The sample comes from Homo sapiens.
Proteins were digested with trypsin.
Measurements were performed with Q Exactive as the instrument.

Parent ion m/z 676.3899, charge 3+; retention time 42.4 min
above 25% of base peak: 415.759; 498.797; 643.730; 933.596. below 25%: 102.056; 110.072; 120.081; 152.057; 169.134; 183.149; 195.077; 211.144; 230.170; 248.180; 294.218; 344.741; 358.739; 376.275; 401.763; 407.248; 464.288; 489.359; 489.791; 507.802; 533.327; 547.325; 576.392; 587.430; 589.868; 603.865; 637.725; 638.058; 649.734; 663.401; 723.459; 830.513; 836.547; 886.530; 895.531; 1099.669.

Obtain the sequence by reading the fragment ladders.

Precursor m/z 676.3899, charge 3+, neutral mass 2026.148 Da.

y-ion series, C-terminus onward, starting at 19.018 (water plus a proton):
y1 376.275: +357.257 = K(+229.16)
y2 489.359: +113.084 = L/I
y3 576.392: +87.033 = S
y4 723.459: +147.067 = F
y5 836.547: +113.088 = L/I
y6 933.596: +97.049 = P
From the final y ion to the full peptide (MH+): 1093.56 = a gap, left open

b series, N-terminal end first, starting from the mass of a proton (1.007):
b1 587.430: +586.423 = K(+229.16) with the terminal +229.16
b3 830.513: +243.083 = a gap that could be D + Q, or E + N, or G + W

Joining the ladders at b 830.513 and y 933.596: 264.05 = a gap, left open

So far the sequence reads [TMT6plex]-K[TMT6plex][gap 243.083][gap 264.05]PLFSLK[TMT6plex], with masses in place of the unread parts. L stands for leucine or isoleucine, which have the same mass.

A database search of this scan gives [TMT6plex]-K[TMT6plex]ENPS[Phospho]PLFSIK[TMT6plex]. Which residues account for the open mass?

EN accounts for the 243.083 gap (calc. 243.086).
PS[Phospho] accounts for the 264.05 gap (calc. 264.051).
Calculated mass 2026.147 Da; observed 2026.148 Da.

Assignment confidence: near certain, 99%
Fragment matches: parent-H3PO4³⁺ = 643.73, b5-H3PO4²⁺ = 498.80, b3²⁺ = 415.76, y6 = 933.60, y4 = 723.46, y3 = 576.39, y1 = 376.28, b3 = 830.51, b7-H3PO4²⁺ = 603.87, cleaved tag = 230.17, b2²⁺ = 358.74, y2 = 489.36, b6-H3PO4²⁺ = 547.33, y5 = 836.55, b4²⁺ = 464.29, y8-H3PO4 = 1099.67, b3-NH3²⁺ = 407.25, int PL-CO = 183.15, imm. F = 120.08, b1 = 587.43, b1²⁺ = 294.22, int PL = 211.14, imm. E = 102.06